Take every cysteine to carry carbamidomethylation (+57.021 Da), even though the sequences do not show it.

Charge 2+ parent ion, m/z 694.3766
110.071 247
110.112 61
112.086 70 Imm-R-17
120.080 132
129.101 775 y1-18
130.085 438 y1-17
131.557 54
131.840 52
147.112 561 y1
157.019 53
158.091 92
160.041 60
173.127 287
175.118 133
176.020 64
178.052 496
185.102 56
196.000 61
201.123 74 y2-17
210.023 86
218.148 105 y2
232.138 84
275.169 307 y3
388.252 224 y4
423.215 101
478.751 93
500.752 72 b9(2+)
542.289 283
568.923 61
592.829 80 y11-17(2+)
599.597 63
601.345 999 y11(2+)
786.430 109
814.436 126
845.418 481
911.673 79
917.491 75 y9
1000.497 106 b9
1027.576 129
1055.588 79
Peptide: ADKRAELSELGAK [99%]
PTMs: none; Molecular formula: C58H102N18O21; Calculated mass: 1386.7467 Da; Precursor error: -5.8 ppm; Bonds covered: 6 of 12; From protein: Jag (jag, Q7BUY9); Position in protein: 106-118; Organism: Streptomyces coelicolor

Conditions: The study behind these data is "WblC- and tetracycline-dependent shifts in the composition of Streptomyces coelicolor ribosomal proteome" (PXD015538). Derived from Streptomyces coelicolor A3(2). Sample conditions: strain: A3(2); material: 70S ribosome fraction; genotype: wblC deletion mutant; treatment: tetracycline; dose: 0.25 µg/ml; time: 2 h. Cleaved with trypsin. Data were collected with HCD fragmentation on Q Exactive.